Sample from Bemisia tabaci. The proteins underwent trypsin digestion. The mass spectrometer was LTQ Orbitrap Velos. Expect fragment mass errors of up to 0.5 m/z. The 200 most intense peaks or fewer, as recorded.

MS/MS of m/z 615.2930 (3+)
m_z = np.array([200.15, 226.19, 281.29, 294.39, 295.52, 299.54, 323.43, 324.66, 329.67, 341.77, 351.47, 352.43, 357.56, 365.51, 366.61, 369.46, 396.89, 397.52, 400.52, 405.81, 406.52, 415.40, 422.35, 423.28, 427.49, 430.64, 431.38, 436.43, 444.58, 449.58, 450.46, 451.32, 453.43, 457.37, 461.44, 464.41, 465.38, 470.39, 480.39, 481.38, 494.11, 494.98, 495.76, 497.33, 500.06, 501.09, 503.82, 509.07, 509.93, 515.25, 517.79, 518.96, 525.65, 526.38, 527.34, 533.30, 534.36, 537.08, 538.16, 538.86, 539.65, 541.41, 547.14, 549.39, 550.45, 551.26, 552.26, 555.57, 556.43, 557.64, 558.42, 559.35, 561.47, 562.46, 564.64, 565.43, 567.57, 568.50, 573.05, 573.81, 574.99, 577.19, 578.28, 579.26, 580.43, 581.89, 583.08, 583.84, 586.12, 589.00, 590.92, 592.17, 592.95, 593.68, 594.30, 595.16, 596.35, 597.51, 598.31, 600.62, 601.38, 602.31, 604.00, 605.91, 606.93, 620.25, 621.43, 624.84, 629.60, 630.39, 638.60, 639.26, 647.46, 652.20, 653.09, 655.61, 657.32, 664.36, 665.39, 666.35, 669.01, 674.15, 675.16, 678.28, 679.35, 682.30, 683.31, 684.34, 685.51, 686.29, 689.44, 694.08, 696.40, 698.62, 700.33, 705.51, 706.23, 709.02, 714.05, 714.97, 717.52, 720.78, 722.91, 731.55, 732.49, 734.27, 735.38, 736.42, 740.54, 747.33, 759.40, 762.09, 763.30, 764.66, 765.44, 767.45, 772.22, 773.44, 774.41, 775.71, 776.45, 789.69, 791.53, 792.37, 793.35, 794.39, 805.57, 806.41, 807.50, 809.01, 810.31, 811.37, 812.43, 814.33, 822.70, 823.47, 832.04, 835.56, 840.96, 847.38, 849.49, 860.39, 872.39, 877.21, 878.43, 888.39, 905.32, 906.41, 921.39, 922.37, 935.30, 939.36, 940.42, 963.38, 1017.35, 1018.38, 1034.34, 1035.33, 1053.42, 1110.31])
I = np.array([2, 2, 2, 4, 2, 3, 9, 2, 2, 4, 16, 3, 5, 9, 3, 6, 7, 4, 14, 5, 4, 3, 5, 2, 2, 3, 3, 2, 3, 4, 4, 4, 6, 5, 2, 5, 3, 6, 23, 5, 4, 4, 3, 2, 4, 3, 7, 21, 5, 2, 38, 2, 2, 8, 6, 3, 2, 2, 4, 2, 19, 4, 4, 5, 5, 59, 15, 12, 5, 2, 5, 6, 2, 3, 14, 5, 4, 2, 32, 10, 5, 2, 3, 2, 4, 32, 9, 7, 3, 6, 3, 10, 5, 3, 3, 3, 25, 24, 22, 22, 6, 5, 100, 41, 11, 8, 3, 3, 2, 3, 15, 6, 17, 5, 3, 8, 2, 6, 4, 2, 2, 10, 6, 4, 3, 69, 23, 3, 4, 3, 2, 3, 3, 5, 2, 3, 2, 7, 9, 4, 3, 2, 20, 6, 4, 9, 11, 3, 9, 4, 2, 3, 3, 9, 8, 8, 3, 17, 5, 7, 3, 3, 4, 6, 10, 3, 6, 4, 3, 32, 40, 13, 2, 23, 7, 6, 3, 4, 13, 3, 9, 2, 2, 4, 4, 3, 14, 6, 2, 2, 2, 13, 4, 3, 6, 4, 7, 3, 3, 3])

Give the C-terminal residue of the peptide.
K (lysine).

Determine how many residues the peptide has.
17 residues long.

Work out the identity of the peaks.
480.39,y4
551.26,y5
682.30,y6
810.31,y7
939.36,y8
1053.42,y9
722.91,y13++
200.15,b2
620.25,b6
734.27,b7
905.32,b9
517.79,b10++
581.89,b11++
647.46,b12++
740.54,b14++
849.49,b16++
793.35,y7-NH3
573.05,b11-H2O++
773.44,y14++ or b8-H2O
481.38,y4 isotope
552.26,y5 isotope
621.43,b6 isotope
683.31,y6 isotope
794.39,y7-NH3 isotope
811.37,y7 isotope
906.41,b9 isotope
940.42,y8 isotope

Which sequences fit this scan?
#1 AKVTGYNGNEQMADAFK (prob. 0.99)

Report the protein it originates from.
Malate dehydrogenase (BEMITA_LOCUS7551, A0A7S5HG64), residues 79 to 95.

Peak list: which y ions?
y4, y5, y6, y7, y8, y9 and y13.